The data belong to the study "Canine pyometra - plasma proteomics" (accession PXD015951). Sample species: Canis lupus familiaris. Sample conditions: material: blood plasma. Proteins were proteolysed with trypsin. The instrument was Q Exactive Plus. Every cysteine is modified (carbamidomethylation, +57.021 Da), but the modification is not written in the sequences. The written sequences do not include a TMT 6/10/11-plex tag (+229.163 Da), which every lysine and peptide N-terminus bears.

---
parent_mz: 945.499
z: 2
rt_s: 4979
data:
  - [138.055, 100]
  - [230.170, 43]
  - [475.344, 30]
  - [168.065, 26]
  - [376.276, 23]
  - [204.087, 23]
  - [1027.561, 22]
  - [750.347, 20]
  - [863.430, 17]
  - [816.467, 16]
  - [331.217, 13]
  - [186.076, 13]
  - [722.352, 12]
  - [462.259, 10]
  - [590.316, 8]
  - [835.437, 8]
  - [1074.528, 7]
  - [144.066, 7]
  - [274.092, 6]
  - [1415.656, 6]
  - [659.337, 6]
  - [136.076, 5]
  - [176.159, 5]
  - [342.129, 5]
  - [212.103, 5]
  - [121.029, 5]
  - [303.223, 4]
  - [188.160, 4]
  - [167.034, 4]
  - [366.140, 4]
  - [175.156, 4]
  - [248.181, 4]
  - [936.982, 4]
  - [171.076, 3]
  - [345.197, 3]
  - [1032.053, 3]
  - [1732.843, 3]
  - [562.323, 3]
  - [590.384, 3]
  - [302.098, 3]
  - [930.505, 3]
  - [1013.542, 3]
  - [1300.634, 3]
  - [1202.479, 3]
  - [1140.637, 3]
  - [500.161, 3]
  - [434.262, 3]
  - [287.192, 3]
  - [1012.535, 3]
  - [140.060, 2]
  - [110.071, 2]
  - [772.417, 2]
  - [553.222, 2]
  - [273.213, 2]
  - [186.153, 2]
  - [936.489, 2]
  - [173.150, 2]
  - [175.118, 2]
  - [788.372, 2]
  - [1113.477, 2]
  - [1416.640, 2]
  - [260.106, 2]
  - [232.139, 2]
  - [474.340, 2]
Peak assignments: cleaved tag 230.170; a1 303.223; b1 331.217; internal-PED 342.129; y1 376.276; a2 434.262; b2 462.259; y2 475.344; internal-PNPED 553.222; a3 562.323; b3 590.316; a4 722.352; b4 750.347; y5 816.467; a5 835.437; b5 863.430; y6 930.505; parent-H2O++ 936.489; parent-NH3++ 936.982; y7 1027.561; b7 1074.528; y8 1140.637; b9 1300.634; b10 1415.656
Top candidate: TMQCLPNPEDVK
ID confidence: 99%
Modifications: only the fixed ones
Formula: C75[13C]8H138N18[15N]2O25S2
Monoisotopic mass: 1888.9793 Da
Explained intensity: 49%
Bond coverage: 10 of 11